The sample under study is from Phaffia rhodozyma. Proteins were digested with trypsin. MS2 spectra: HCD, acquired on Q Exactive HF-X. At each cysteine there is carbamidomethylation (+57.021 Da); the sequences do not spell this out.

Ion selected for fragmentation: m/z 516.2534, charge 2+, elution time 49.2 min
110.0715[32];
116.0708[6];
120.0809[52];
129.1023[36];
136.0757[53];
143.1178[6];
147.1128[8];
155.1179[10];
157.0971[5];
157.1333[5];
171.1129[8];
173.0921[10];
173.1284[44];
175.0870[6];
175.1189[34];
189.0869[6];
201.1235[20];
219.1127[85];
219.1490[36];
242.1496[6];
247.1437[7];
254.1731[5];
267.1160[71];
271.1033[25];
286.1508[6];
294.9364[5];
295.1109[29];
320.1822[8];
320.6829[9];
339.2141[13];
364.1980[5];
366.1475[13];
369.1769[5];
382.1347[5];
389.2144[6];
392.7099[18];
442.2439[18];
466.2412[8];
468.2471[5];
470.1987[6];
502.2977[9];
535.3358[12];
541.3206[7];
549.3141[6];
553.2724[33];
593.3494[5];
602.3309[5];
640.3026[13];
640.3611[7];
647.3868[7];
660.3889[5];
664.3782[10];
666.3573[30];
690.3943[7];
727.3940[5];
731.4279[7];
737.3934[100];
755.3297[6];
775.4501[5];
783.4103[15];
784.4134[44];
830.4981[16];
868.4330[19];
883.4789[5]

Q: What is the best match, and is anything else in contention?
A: YMALSYQR
Probability: 99%

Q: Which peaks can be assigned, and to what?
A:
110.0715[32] [n/a];
116.0708[6] [n/a];
120.0809[52] [n/a];
129.1023[36] [n/a];
136.0757[53] [Imm-Y];
143.1178[6] [n/a];
147.1128[8] [n/a];
155.1179[10] [n/a];
157.0971[5] [n/a];
157.1333[5] [n/a];
171.1129[8] [n/a];
173.0921[10] [n/a];
173.1284[44] [n/a];
175.0870[6] [n/a];
175.1189[34] [y1];
189.0869[6] [n/a];
201.1235[20] [n/a];
219.1127[85] [n/a];
219.1490[36] [n/a];
242.1496[6] [n/a];
247.1437[7] [n/a];
254.1731[5] [n/a];
267.1160[71] [a2];
271.1033[25] [n/a];
286.1508[6] [y2-NH3];
294.9364[5] [n/a];
295.1109[29] [b2];
320.1822[8] [n/a];
320.6829[9] [n/a];
339.2141[13] [n/a];
364.1980[5] [n/a];
366.1475[13] [b3];
369.1769[5] [n/a];
382.1347[5] [n/a];
389.2144[6] [n/a];
392.7099[18] [n/a];
442.2439[18] [n/a];
466.2412[8] [y3];
468.2471[5] [n/a];
470.1987[6] [n/a];
502.2977[9] [n/a];
535.3358[12] [n/a];
541.3206[7] [n/a];
549.3141[6] [n/a];
553.2724[33] [y4];
593.3494[5] [n/a];
602.3309[5] [n/a];
640.3026[13] [n/a];
640.3611[7] [n/a];
647.3868[7] [n/a];
660.3889[5] [n/a];
664.3782[10] [n/a];
666.3573[30] [y5];
690.3943[7] [n/a];
727.3940[5] [n/a];
731.4279[7] [n/a];
737.3934[100] [y6];
755.3297[6] [n/a];
775.4501[5] [n/a];
783.4103[15] [n/a];
784.4134[44] [n/a];
830.4981[16] [n/a];
868.4330[19] [y7];
883.4789[5] [n/a]

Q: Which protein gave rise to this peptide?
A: AMP deaminase (A0A0F7SNI5), residues 124 to 131.

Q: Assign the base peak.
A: The m/z 737.3934 peak is y6, meaning the last 6 residues (ALSYQR), charge 1+.

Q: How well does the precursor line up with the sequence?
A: Since the calculated m/z is 516.2526, the error works out to +1.6 ppm.